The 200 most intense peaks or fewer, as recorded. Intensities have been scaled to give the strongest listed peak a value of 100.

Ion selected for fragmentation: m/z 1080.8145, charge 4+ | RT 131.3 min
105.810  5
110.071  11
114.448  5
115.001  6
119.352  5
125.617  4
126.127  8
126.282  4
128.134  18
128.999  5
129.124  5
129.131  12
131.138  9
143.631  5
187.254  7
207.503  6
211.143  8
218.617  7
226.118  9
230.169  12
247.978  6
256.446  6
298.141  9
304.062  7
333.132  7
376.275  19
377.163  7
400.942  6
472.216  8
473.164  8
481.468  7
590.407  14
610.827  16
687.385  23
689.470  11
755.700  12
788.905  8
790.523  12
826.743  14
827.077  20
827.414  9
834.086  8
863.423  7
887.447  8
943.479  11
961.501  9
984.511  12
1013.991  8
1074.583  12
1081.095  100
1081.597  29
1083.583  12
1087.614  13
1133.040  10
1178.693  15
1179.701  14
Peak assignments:
immonium H: 110.071
reporter: 126.127
reporter: 128.134
reporter: 129.124
reporter: 129.131
reporter: 131.138
internal LP: 211.143
internal PGA: 226.118
tag ion: 230.169
internal PAE: 298.141
y1: 376.275
y3: 590.407
b10++: 610.827
b5: 687.385
y4: 689.470
b13++: 788.905
y5: 790.523
b8: 984.511
b18-NH3++: 1013.991
b9: 1083.583
b20-NH3++: 1133.040
y9: 1178.693
y9 13C: 1179.701
Suggested sequence: [+229.1629]-SEAGLPAEVHIQDHGDGTHTITYIPLC[+57.0215]PGAYTVTIK[+229.1629], probability 0.90
PTMs: a TMT 6/10/11-plex tag on the N-terminus, carbamidomethylation on C27 and a TMT 6/10/11-plex tag on K36 | Calculated monoisotopic mass: 4319.2302 Da | Mass error: -0.3 ppm | Explained intensity: 42% | Cleavages seen: 10 of 35 | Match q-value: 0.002 | From protein: Calponin-homology (CH) domain-containing protein (FLNA, A0ABI7VSR4) | Protein positions: 1199-1234 | Species: Felis catus

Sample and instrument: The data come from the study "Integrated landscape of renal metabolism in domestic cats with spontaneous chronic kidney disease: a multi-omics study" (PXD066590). In terms of species, the sample is from Felis catus. Sample details: material: kidney cortex. The proteins underwent trypsin digestion. Instrument: Orbitrap Fusion Lumos.